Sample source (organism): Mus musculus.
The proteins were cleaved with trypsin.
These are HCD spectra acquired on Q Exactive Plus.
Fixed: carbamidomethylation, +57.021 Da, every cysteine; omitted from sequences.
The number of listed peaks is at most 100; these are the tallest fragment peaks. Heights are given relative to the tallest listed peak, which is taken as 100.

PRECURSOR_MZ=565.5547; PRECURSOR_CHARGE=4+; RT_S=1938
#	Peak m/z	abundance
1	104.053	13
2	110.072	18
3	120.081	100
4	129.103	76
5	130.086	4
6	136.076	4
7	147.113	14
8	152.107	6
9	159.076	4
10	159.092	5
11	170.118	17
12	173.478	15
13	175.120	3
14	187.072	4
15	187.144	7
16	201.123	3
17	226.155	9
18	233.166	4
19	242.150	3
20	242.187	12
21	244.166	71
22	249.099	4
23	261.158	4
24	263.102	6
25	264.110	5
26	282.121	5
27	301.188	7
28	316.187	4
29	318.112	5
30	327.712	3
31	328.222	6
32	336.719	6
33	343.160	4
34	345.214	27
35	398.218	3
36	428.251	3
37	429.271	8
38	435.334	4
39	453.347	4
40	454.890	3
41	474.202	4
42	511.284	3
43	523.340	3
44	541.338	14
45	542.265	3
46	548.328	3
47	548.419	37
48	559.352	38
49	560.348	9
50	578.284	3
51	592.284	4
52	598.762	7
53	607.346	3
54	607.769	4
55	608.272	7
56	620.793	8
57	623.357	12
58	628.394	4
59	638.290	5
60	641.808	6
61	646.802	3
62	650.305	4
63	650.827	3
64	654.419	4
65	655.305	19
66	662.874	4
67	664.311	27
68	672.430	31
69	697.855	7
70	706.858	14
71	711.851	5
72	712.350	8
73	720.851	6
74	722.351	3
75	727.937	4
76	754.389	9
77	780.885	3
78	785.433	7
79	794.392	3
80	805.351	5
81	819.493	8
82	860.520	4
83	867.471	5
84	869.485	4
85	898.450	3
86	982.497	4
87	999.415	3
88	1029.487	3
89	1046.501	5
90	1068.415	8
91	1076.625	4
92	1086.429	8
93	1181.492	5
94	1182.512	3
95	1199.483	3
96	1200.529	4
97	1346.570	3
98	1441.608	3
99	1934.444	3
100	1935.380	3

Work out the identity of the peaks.
  147.113 y1 +K
  244.166 y2 +P
  345.214 y3 +T
  559.352 y4 +K[hydroxyisobutyryl]
  672.430 y5 +L
  336.719 y5^2
  819.493 y6 +F
  1076.625 y9 +GSL
  607.346 y10^2 +H
  785.433 y13^2 +DLQ
  242.187 b2 +LK
  428.251 b4 +GE
  805.351 b7 +MMD
  1046.501 b9 +LQ
  592.284 b10^2 +H
  620.793 b11^2 +G
  664.311 b12^2 +S
  720.851 b13^2 +L
  794.392 b14^2 +F
  129.103 y1-H2O
  130.086 y1-NH3
  226.155 y2-H2O
  541.338 y4-H2O
  654.419 y5-H2O
  327.712 y5-H2O^2
  662.874 y11-NH3^2
  542.265 b5-NH3
  1029.487 b9-NH3
  655.305 b12-H2O^2
  711.851 b13-H2O^2
  712.350 b13-NH3^2
  159.076 internal-GE-CO
  187.072 internal-GE
  201.123 internal-SL
  233.166 internal-LF-CO
  242.150 internal-LQ
  261.158 internal-LF
  264.110 internal-HGS-H2O
  282.121 internal-HGS
  316.187 internal-K[hydroxyisobutyryl]T
  318.112 internal-GEM
  328.222 internal-LK[hydroxyisobutyryl]
  429.271 internal-LK[hydroxyisobutyryl]T
  104.053 immonium M
  110.072 immonium H
  120.081 immonium F

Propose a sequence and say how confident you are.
{"LKGEMMDLQHGSLFLK[hydroxyisobutyryl]TPK": "90%"}